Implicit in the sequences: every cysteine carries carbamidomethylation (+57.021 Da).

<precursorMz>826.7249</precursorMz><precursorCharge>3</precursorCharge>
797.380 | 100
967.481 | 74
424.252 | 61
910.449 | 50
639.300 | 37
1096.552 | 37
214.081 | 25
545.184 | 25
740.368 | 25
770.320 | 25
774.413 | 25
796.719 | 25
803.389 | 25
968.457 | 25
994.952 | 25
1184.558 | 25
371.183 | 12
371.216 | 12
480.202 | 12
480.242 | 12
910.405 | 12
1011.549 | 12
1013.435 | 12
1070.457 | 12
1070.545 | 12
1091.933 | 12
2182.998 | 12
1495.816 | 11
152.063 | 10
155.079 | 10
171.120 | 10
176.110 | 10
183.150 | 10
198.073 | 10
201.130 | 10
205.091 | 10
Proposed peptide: GLPGVPESDDLSGSAEGLGTGYGQSK [weak]
Identified fragments: 639.300: y(6); 740.368: y(7); 797.380: y(8); 910.449: y(9); 967.481: y(10); 424.252: b(5); 155.079: int. PG; 480.242: int. PGVPE

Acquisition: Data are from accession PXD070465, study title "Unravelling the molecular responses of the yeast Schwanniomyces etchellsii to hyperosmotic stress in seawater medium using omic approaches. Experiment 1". Sample details: organism: Schwanniomyces etchellsii; strain: CECT 11406; material: yeast cells. The peptides result from digestion with trypsin. The instrument used was TripleTOF 6600+.